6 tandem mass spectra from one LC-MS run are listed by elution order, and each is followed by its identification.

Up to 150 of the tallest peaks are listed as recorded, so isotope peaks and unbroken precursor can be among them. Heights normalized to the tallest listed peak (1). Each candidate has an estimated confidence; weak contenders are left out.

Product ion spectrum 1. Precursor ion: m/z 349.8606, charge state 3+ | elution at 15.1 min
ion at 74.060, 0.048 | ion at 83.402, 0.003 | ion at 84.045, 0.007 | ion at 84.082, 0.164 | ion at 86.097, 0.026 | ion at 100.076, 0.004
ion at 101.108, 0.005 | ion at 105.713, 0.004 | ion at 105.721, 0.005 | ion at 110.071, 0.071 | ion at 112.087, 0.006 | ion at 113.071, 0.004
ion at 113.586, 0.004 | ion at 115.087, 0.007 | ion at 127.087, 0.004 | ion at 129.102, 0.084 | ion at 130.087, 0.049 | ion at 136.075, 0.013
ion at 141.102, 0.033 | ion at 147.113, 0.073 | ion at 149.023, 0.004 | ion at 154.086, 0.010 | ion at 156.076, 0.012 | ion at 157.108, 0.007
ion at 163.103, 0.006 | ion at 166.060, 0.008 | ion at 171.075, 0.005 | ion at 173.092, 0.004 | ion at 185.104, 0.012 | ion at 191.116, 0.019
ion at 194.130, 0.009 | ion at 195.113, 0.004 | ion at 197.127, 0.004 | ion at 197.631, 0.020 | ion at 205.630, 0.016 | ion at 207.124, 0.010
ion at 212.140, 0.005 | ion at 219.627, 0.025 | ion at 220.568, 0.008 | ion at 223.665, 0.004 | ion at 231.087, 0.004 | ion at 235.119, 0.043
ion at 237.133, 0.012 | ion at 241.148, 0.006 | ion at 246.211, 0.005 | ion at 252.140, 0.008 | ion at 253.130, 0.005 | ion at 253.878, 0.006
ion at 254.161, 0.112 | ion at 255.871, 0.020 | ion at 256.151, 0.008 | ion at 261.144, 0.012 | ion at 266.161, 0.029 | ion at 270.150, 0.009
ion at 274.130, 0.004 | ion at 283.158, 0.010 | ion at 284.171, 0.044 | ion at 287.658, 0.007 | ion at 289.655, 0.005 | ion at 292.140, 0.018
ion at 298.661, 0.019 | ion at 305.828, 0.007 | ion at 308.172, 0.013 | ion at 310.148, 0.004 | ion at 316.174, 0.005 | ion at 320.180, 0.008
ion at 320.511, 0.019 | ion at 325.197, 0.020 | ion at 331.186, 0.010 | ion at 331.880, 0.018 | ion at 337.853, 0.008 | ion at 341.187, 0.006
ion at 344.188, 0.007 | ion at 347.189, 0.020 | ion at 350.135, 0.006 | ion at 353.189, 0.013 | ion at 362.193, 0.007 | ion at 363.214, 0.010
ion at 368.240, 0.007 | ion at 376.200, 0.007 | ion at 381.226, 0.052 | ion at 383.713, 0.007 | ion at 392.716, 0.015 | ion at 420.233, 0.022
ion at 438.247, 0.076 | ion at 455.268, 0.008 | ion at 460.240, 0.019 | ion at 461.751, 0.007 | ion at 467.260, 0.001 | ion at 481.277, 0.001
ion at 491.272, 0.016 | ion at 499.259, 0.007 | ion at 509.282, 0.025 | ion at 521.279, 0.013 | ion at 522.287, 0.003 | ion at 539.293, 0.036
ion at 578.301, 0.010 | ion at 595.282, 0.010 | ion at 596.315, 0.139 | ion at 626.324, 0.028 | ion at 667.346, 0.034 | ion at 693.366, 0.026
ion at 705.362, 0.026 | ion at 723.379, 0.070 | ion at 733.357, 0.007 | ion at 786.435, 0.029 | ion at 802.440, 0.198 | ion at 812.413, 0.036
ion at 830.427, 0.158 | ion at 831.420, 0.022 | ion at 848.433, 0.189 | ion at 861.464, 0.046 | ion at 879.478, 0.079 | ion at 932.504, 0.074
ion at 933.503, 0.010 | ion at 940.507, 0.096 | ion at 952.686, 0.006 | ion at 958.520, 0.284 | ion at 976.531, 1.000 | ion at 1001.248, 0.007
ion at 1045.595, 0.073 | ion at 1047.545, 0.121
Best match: APRPSTGPHK - 0.99
PTMs: none | Elemental formula: C45H74N16O13 | Mass error: -2.1 ppm | Intensity explained: 64% | Order taken from the database: none
Ion assignments:
- 976.531: y9
- 958.520: y9-H2O
- 84.082: imm(K-NH3)
- 596.315: int(PRPSTG)
- 254.161: int(PR)
- 129.102: y1-H2O
- 879.478: y8
- 438.247: y4
- 147.113: y1
- 110.071: imm(H)
- 723.379: y7
- 381.226: y3
- 130.087: y1-NH3
- 74.060: y1 2+
- 861.464: y8-H2O
- 284.171: y2
- 235.119: int(PH)
- 539.293: y5
- 667.346: b7
- 141.102: a2
- 266.161: y2-H2O
- 626.324: y6
- 705.362: y7-H2O
- 509.282: b5
- 219.627: y4 2+
- 420.233: y4-H2O
- 325.197: b3
- 191.116: y3 2+
- 292.140: int(GPH)
- 491.272: b5-H2O
- 308.172: b3-NH3
- 353.189: y7-H2O 2+
- 521.279: y5-H2O
- 261.144: y5-H2O 2+
- 207.124: int(PH-CO)
- 363.214: y3-H2O
- 270.150: y5 2+
- 362.193: y7 2+
- 344.188: precursor-NH3 3+
- 112.087: imm(R-NH3)
- 163.103: b3 2+
- 101.108: imm(K)
- 522.287: y5-H2O isotope

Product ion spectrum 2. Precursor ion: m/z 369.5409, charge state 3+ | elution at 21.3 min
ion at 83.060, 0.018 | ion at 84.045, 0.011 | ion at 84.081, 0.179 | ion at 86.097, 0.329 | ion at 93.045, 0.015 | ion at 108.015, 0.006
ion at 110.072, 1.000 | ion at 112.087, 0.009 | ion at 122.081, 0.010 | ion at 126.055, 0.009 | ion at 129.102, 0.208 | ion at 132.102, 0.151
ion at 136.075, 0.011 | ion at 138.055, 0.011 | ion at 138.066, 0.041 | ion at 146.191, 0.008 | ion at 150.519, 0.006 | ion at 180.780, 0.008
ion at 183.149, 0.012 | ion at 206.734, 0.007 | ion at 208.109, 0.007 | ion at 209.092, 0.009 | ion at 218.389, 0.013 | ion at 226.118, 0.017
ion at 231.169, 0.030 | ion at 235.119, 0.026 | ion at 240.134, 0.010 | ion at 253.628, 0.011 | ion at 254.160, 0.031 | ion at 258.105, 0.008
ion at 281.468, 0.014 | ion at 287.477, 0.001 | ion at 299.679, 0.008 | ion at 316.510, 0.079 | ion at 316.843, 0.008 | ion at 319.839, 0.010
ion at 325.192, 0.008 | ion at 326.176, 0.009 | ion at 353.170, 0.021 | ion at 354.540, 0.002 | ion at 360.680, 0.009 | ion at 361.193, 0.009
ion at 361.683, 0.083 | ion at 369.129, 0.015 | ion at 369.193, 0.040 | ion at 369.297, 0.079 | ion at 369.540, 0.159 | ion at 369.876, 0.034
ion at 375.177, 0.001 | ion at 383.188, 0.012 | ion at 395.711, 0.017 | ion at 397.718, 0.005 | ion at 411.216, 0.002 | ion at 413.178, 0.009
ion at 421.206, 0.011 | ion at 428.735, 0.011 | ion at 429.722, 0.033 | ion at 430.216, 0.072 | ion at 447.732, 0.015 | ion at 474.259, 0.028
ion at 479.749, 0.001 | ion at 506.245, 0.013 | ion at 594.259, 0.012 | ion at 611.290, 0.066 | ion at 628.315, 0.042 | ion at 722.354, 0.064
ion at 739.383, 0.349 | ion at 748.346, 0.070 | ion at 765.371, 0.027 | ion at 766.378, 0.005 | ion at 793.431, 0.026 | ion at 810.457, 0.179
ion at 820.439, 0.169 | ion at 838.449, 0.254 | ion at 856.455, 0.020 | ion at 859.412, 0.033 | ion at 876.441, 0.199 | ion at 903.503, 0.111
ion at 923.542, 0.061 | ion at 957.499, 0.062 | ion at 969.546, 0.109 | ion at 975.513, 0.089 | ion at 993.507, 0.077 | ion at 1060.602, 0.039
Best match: HPRDQNKVL - 0.99
PTMs: none | Elemental formula: C47H79N17O14 | Mass error: +1.5 ppm | Intensity explained: 60% | Order taken from the database: R3-D4, Q5-N6
Ion assignments:
- 110.072: imm(H)
- 739.383: int(PRDQNK)
- 86.097: imm(L/I)
- 876.441: b7
- 84.081: imm(K-NH3)
- 369.540: precursor 3+
- 132.102: y1
- 969.546: y8
- 975.513: b8
- 430.216: b7-NH3 2+
- 748.346: b6
- 611.290: int(PRDQN)
- 957.499: b8-H2O
- 369.876: precursor 3+ isotope
- 429.722: b7-H2O 2+
- 859.412: b7-NH3
- 254.160: int(PR)
- 231.169: y2
- 235.119: b2
- 506.245: b4
- 84.045: imm(Q-NH3)
- 253.628: b4 2+
- 112.087: imm(R-NH3)
- 479.749: b8-NH3 2+

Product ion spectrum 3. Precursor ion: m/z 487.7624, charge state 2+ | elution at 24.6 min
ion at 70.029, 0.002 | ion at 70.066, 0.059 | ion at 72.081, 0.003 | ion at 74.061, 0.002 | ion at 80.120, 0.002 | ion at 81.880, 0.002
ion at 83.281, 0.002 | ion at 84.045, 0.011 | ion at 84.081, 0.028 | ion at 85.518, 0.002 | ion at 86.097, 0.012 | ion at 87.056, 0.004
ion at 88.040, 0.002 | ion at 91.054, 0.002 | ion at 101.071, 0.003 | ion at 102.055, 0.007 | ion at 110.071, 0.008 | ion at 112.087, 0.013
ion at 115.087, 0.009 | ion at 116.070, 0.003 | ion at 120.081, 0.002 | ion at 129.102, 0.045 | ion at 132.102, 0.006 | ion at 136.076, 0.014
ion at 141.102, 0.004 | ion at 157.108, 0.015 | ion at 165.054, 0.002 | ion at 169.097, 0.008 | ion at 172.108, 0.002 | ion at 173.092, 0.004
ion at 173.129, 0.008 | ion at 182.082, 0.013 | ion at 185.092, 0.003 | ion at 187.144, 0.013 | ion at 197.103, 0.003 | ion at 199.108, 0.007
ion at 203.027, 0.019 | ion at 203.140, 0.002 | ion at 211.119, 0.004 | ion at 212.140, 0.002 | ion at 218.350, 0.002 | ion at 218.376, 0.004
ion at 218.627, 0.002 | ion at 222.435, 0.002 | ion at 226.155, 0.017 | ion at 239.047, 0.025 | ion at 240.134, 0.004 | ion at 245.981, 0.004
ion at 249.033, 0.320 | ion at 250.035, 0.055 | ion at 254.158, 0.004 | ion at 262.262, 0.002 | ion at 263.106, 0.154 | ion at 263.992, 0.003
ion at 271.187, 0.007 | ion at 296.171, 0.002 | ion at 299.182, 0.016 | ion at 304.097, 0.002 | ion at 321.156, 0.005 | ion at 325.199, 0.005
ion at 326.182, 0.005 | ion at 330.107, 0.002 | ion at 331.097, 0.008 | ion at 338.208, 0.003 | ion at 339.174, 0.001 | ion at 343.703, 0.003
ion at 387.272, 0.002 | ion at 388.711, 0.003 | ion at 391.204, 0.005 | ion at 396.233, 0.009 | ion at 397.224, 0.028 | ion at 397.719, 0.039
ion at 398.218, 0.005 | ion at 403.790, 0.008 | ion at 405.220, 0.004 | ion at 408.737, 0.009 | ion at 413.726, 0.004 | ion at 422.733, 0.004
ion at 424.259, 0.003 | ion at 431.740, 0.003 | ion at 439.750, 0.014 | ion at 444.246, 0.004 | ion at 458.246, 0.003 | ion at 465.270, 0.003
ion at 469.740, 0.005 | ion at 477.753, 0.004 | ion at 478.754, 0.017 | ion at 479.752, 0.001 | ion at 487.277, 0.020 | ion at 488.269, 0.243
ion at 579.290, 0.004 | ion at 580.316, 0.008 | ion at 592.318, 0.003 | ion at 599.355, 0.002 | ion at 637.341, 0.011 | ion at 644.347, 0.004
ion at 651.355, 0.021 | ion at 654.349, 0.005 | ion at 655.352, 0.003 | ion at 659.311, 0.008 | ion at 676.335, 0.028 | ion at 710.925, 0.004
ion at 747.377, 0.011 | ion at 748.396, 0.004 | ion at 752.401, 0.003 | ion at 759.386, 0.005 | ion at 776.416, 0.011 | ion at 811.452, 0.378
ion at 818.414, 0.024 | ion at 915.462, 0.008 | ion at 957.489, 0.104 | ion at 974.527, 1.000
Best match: RAAPPSGRY - 0.90
PTMs: none | Elemental formula: C42H67N15O12 | Mass error: +0.9 ppm | Intensity explained: 9% | Order taken from the database: P5-S6
Ion assignments:
- 70.066: imm(P)
- 397.224: b8 2+
- 676.335: y6
- 818.414: y8
- 478.754: precursor-H2O 2+
- 299.182: b3
- 136.076: imm(Y)
- 112.087: imm(R-NH3)
- 182.082: y1
- 637.341: b7
- 776.416: b8-NH3
- 747.377: y7
- 396.233: b4
- 580.316: b6
- 659.311: y6-NH3
- 271.187: a3
- 321.156: y2-NH3
- 579.290: y5
- 211.119: b2-NH3
- 388.711: b8-NH3 2+

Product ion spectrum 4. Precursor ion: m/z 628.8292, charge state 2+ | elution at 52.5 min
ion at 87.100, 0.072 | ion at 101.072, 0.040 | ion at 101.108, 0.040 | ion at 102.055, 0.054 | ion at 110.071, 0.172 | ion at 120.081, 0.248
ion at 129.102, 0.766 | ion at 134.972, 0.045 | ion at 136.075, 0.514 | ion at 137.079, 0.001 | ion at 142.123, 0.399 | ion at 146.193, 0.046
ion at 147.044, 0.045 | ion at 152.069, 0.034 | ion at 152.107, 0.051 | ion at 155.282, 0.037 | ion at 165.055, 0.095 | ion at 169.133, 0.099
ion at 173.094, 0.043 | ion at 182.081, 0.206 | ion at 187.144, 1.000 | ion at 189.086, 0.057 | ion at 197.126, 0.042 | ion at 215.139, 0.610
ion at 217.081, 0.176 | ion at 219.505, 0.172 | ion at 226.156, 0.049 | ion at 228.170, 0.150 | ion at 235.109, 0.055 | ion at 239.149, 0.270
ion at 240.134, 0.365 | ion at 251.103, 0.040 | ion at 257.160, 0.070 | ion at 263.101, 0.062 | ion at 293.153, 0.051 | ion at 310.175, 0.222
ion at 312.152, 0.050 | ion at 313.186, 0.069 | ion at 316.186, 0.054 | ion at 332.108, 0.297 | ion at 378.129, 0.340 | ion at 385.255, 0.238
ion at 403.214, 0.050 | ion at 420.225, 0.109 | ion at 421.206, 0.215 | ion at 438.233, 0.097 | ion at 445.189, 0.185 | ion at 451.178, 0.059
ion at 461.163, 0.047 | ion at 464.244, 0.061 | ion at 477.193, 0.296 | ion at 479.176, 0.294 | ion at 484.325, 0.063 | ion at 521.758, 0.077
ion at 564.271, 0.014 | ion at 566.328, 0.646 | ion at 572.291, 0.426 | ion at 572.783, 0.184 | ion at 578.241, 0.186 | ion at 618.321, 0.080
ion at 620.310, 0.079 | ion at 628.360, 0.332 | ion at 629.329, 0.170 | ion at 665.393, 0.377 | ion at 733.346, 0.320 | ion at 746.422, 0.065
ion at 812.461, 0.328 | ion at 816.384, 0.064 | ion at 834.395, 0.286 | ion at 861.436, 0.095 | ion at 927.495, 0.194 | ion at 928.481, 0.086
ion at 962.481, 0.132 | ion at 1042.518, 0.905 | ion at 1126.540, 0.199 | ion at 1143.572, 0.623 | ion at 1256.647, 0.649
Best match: ITDDFVKQKY - 0.99
PTMs: none | Elemental formula: C58H89N13O18 | Mass error: -0.8 ppm | Intensity explained: 67% | Order taken from the database: none
Ion assignments:
- 187.144: a2
- 1042.518: y8
- 1256.647: precursor
- 566.328: y4
- 1143.572: y9
- 215.139: b2
- 136.075: imm(Y)
- 572.291: y9 2+
- 665.393: y5
- 378.129: int(DDF)
- 812.461: y6
- 332.108: int(TDD)
- 477.193: int(DDFV)
- 479.176: int(TDDF)
- 120.081: imm(F)
- 385.255: int(KQK)
- 310.175: y2
- 421.206: y3-NH3
- 182.081: y1
- 1126.540: y9-NH3
- 927.495: y7
- 445.189: b4
- 217.081: int(TD)
- 228.170: int(VK)
- 420.225: y3-H2O
- 438.233: y3
- 620.310: precursor-NH3 2+
- 521.758: y8 2+
- 257.160: int(KQ)
- 484.325: int(VKQK)
- 263.101: int(DF)
- 464.244: y7 2+
- 189.086: int(TD-CO)
- 235.109: int(DF-CO)
- 293.153: y2-NH3
- 312.152: b3-H2O
- 197.126: b2-H2O
- 101.072: imm(Q)
- 101.108: imm(K)
- 137.079: imm(Y) isotope

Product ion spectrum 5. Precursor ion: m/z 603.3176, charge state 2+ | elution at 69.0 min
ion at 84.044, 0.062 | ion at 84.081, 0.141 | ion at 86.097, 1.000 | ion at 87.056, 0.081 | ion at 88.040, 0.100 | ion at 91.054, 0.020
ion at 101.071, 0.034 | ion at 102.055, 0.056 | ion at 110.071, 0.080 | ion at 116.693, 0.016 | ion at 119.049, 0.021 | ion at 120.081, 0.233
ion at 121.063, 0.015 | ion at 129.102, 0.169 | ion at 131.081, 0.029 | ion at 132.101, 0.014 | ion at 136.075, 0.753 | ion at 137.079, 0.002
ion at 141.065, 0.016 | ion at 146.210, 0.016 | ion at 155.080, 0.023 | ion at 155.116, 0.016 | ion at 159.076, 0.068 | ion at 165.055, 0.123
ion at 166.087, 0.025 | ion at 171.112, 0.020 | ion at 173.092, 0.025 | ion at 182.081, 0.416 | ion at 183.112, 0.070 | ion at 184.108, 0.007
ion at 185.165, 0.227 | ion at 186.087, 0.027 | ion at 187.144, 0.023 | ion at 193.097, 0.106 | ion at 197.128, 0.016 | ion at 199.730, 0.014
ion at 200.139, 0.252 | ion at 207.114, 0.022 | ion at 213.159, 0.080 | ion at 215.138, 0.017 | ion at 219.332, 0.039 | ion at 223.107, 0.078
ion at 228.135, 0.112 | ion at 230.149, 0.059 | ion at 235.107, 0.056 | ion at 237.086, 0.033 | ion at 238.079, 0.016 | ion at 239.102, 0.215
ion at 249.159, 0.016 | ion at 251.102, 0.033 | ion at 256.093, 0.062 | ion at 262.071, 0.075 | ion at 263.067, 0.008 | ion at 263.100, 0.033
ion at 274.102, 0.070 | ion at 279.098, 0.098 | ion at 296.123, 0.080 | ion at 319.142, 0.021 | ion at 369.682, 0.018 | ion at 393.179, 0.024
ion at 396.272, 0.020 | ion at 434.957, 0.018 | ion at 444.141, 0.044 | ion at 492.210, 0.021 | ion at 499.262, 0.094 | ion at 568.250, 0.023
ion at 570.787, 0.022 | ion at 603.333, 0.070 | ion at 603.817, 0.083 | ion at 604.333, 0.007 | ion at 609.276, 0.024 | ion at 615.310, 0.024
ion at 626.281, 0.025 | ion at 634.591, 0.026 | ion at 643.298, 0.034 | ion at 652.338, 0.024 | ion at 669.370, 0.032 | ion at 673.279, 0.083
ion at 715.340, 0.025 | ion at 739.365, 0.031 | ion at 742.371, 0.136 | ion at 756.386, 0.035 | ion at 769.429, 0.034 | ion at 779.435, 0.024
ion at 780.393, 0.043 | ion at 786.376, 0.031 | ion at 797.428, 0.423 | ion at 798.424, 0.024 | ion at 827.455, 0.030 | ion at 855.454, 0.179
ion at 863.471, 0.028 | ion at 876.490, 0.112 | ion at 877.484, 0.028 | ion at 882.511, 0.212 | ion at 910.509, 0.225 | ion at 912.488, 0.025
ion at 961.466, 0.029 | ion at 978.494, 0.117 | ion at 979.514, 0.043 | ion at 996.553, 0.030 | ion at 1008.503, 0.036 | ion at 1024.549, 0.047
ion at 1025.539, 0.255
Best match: NLDRIGQLNY - 0.99
PTMs: none | Elemental formula: C52H84N16O17 | Mass error: +0.5 ppm | Intensity explained: 52% | Order taken from the database: N1-L2, I5-G6
Ion assignments:
- 86.097: imm(L/I)
- 136.075: imm(Y)
- 797.428: b7
- 182.081: y1
- 200.139: a2
- 910.509: b8
- 882.511: a8
- 978.494: y8
- 228.135: b2
- 88.040: imm(D)
- 279.098: y2-NH3
- 499.262: b4
- 87.056: a1
- 296.123: y2
- 84.044: imm(Q-NH3)
- 1024.549: b9
- 780.393: b7-NH3
- 769.429: a7
- 101.071: imm(Q)
- 669.370: b6
- 996.553: a9
- 961.466: y8-NH3
- 863.471: y7
- 186.087: int(GQ)
- 798.424: b7 isotope
- 652.338: b6-NH3
- 171.112: int(IG)
- 137.079: imm(Y) isotope

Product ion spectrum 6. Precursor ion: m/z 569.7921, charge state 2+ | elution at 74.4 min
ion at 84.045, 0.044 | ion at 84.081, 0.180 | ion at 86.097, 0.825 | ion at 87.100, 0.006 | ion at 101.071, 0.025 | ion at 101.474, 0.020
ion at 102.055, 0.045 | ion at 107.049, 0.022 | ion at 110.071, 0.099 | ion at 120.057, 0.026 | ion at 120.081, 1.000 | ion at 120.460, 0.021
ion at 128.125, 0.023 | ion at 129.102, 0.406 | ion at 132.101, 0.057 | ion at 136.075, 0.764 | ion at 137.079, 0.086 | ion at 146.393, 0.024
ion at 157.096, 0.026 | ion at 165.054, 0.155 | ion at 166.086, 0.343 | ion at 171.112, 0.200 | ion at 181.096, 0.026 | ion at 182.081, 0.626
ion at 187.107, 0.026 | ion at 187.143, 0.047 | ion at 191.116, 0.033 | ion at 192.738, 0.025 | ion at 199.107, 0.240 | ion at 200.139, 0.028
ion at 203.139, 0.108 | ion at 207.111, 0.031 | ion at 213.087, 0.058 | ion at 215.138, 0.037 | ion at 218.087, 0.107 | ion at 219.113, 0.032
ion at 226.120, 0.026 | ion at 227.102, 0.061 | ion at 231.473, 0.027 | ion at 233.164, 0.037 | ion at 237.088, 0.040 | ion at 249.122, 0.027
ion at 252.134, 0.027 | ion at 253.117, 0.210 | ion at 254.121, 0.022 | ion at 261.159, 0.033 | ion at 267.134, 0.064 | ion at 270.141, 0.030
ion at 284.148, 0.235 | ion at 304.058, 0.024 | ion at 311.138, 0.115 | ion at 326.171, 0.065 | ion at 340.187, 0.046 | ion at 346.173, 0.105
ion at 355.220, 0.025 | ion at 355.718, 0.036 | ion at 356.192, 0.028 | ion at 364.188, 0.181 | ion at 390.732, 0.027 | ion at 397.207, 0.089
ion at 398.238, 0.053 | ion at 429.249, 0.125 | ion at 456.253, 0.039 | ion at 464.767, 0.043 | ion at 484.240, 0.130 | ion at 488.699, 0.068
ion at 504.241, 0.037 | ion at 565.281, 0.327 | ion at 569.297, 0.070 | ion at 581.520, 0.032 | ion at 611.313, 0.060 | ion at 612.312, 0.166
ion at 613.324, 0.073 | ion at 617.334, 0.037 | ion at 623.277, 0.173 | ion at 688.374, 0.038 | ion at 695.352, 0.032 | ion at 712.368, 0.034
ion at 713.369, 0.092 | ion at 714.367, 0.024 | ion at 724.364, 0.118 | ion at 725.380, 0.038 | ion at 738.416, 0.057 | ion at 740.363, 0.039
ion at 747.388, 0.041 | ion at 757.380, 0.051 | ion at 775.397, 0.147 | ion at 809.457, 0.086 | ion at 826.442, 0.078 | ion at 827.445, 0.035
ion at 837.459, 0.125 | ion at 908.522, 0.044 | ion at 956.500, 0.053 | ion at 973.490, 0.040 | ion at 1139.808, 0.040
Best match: KYPDIASPTF - 0.99
PTMs: none | Elemental formula: C54H79N11O16 | Mass error: -0.9 ppm | Intensity explained: 42% | Order taken from the database: K1-D4
Ion assignments:
- 120.081: imm(F)
- 86.097: imm(L/I)
- 136.075: imm(Y)
- 166.086: y1
- 364.188: y3
- 84.081: imm(K-NH3)
- 775.397: b7
- 484.240: int(PDIAS)
- 346.173: y3-H2O
- 397.207: int(PDIA)
- 137.079: imm(Y) isotope
- 326.171: int(PDI)
- 267.134: y2
- 757.380: b7-H2O
- 973.490: b9
- 688.374: b6
- 504.241: b4
- 617.334: b5
- 249.122: y2-H2O
- 87.100: imm(L/I) isotope

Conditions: The sample was taken from Homo sapiens. Note that the peptides were measured with no protease digestion. Instrument | orbitrap.